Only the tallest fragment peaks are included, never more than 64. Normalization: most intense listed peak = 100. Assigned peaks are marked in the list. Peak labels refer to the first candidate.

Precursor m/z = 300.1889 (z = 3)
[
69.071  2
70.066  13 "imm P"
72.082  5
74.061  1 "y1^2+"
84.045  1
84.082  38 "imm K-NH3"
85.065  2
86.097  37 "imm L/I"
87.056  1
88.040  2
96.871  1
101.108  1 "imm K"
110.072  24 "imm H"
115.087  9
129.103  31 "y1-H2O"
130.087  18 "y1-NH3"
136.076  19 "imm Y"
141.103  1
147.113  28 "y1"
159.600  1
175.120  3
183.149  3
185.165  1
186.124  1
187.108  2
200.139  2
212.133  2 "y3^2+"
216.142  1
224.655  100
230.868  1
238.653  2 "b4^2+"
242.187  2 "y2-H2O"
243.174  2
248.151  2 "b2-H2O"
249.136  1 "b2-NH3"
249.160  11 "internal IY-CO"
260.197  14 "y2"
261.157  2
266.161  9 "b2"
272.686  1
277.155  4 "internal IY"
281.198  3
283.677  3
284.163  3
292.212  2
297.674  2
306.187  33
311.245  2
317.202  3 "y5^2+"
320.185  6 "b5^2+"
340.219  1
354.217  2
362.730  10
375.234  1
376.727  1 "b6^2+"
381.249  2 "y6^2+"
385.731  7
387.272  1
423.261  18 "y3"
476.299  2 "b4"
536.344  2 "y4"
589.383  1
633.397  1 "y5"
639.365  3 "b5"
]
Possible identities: {"HKPIYLK": 0.99}
Chemical formula: C44H71N11O9
Calculated mass: 897.5436 Da
From protein: Protein KRI1 (KRI1, P42846)
Position in protein: 120-126
Protein's organism: Saccharomyces cerevisiae
Neutral mass: 897.545 Da

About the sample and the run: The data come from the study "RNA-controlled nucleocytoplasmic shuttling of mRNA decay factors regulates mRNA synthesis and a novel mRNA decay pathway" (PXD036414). The sample was taken from Saccharomyces cerevisiae. Sample conditions: treatment: anti-FLAG pull-down (bait Xrn1-FLAG); extract: SDS-PAGE in-gel tryptic digest. Enzyme used for proteolysis: trypsin. Acquisition details: instrument Q Exactive, fragmentation HCD.